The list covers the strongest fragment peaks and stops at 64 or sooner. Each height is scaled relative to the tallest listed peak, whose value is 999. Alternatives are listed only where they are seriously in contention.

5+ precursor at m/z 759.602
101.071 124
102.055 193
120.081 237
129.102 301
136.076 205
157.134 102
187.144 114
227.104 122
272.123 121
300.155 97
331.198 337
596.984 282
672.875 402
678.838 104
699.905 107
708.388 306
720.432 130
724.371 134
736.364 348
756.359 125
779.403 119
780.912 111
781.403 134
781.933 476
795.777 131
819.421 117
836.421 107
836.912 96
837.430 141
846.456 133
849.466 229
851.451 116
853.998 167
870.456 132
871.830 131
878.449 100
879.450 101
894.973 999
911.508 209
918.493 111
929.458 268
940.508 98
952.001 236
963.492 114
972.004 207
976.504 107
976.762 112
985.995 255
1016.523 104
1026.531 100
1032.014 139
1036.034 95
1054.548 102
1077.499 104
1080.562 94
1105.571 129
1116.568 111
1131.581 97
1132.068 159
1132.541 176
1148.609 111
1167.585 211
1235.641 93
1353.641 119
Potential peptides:
1. STTLASIVDFINQDRHDHIITLEDPIEYLIPSK (confidence 60%)
Observed mass: 3792.974 Da
Fragment assignments:
y3	331.20
y6	720.43
y7	849.47
b11	1148.61
y1-H2O	129.10
b3-H2O	272.12
b9-H2O	870.46
immonium Q	101.07
immonium E	102.06
immonium F	120.08
immonium Y	136.08

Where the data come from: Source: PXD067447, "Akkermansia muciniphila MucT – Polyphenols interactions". Species: Akkermansia muciniphila ATCC BAA-835. Conditions of this sample: strain: MucT (ATCC BAA-835); material: cells; medium: basal medium; treatment: vehicle control; time: 12 h. Digestion enzyme: trypsin. Acquisition details: instrument Orbitrap Exploris 480, fragmentation HCD.